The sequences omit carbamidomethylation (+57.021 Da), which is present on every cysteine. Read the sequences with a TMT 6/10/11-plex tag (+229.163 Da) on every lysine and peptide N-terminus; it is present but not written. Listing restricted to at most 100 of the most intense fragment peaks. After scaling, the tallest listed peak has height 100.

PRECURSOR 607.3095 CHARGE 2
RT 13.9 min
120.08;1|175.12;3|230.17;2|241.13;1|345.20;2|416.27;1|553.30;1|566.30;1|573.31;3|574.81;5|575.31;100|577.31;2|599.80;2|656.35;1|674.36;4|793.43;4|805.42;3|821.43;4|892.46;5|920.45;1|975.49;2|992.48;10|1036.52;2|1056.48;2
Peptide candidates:
- DVETFAM[+15.9949]R (confident)
Modified residues: oxidation on M7 | Molecular formula: C49[13C]4H85N12[15N]O17S | Bond coverage: 6 of 7 | Organism: Chlamydomonas reinhardtii | Neutral mass: 1212.604 Da
Explained peaks: precursor-CH4SO++ at 575.31, b6 at 892.46, a5 at 793.43, b4 at 674.36, b5 at 821.43, y7-CH4SO at 805.42, y1 at 175.12, b3 at 573.31, b1 at 345.20, tag ion at 230.17, y5-CH4SO at 577.31, immonium F at 120.08, b4-H2O at 656.35, a2 at 416.27

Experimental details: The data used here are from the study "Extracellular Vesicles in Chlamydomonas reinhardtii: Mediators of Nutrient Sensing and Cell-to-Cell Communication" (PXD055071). Sampled organism(s): Chlamydomonas reinhardtii. Sample details: material: extracellular vesicles from culture medium. The protease used was trypsin. Acquisition details: instrument Orbitrap Fusion, fragmentation HCD.